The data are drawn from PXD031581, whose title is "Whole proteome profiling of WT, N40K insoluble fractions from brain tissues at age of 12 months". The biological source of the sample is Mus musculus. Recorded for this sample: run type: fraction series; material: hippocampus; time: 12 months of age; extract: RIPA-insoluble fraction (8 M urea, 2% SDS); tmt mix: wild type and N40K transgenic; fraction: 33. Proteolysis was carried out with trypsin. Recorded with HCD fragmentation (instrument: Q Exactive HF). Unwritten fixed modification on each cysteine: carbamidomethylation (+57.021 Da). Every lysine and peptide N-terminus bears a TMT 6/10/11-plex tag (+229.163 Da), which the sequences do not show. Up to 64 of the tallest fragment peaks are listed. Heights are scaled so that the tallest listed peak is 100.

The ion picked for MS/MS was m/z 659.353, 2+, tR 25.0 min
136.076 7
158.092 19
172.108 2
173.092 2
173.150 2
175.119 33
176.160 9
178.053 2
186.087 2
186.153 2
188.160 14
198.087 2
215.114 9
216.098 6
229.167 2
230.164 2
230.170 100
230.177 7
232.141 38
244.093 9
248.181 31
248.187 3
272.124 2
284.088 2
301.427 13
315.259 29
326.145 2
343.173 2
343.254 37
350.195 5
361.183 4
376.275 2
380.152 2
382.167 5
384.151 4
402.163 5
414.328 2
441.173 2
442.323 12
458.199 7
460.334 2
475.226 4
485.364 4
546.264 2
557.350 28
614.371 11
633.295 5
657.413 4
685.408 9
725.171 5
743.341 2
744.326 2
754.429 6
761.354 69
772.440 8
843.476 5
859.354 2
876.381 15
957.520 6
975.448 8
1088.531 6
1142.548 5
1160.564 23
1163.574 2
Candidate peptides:
1) LVN(+0.98)GASANEGR | secure
Modified residues: deamidation on N3
Formula: C51[13C]4H93N16[15N]O20
Matched intensity: 75%
Bonds covered: 10 of 10
Measured neutral mass: 1316.691 Da
Fragment annotation: {"158.09": "y1-NH3", "175.12": "y1", "186.09": "internal AN", "198.09": "internal GAS-H2O", "215.11": "y2-NH3", "216.10": "internal GAS", "230.17": "tag ion", "232.14": "y2", "244.09": "internal NE", "272.12": "internal VN(+0.98)G", "315.26": "a1", "343.17": "y3-H2O", "343.25": "b1", "361.18": "y3", "402.16": "internal SANE", "414.33": "a2", "442.32": "b2", "458.20": "y4-NH3", "475.23": "y4", "546.26": "y5", "557.35": "b3", "614.37": "b4", "633.30": "y6", "657.41": "a5", "685.41": "b5", "743.34": "y8-H2O", "744.33": "y8-NH3", "754.43": "b6-H2O", "761.35": "y8", "772.44": "b6", "843.48": "b7", "859.35": "y9-NH3", "876.38": "y9", "957.52": "b8", "975.45": "y10"}